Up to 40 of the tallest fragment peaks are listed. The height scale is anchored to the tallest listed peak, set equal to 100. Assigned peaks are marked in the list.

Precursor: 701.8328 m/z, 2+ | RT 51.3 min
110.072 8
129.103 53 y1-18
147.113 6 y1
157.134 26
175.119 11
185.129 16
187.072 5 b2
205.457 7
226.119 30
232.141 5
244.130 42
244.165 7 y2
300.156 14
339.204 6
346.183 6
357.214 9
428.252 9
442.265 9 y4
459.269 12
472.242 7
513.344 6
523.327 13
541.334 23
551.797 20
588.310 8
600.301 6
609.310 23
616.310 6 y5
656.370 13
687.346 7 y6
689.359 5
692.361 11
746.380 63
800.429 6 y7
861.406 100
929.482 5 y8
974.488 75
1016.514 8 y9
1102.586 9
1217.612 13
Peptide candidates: {"ADEASELAC[Propionamide]PTPK": 0.40}

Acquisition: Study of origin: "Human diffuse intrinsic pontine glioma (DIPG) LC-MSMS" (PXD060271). Organism of origin: Homo sapiens. Whole cell lysates pulled down with anti-Flag affinity gel; eluates run on SDS-PAGE, Coomassie-stained, all bands excised and in-gel digested; LC-MS/MS on Q Exactive HF; proteins searched against human UniProt at 1% FDR. Experimental condition: material: cells; extract: anti-Flag immunoprecipitation. Digestion was done with trypsin. Recorded with HCD fragmentation (instrument: Q Exactive HF).